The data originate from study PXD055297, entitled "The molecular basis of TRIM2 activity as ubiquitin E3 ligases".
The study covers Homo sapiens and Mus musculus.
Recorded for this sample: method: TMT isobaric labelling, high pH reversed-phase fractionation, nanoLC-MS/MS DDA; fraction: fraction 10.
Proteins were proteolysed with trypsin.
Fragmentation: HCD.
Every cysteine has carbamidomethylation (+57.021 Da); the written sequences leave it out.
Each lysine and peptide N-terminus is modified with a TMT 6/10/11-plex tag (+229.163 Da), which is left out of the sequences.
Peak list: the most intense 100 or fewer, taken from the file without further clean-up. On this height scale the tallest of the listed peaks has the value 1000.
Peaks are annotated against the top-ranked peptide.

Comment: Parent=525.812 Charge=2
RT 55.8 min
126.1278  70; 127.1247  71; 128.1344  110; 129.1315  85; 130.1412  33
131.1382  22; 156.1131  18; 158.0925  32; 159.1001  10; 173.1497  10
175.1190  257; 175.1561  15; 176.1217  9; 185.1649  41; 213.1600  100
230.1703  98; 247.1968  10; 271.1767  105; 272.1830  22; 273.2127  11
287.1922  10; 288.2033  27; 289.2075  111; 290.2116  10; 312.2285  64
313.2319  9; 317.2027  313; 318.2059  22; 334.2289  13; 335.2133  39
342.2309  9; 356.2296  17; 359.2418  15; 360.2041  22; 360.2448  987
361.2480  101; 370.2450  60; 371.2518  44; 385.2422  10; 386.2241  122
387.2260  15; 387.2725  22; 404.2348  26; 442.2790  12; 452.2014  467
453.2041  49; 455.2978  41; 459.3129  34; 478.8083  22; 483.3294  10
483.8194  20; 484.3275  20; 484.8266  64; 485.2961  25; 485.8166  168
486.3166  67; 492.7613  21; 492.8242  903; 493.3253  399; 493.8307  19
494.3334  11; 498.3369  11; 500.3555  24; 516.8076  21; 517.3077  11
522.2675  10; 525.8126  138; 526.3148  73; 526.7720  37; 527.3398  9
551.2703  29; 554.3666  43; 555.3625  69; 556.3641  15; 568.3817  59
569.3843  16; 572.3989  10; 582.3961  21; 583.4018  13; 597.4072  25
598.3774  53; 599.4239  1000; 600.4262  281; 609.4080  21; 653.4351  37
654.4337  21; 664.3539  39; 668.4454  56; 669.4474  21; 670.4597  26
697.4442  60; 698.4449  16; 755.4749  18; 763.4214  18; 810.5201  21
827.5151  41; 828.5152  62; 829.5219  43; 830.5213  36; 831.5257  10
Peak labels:
317.2027	b1
175.1190	y1
525.8126	parent^2+
289.2075	a1
128.1344	reporter
271.1767	y2-NH3
230.1703	tag ion
129.1315	reporter
526.3148	parent^2+ M+1
127.1247	reporter
126.1278	reporter
370.2450	y3-NH3
664.3539	b4
130.1412	reporter
158.0925	y1-NH3
551.2703	b3
288.2033	y2
500.3555	y4
272.1830	y2-NH3 M+1
131.1382	reporter
318.2059	b1 M+1
387.2725	y3
516.8076	parent-H2O^2+
763.4214	b5
517.3077	parent-H2O^2+ M+1
290.2116	a1 M+1
483.3294	y4-NH3
176.1217	y1 M+1
Top hit: SM[+15.9949]SIVLR
Confidence: leaning
Competing matches: SSM[+15.9949]IVLR, doubtful
These differ by one swap of neighbours.
Observed mass: 1049.609 Da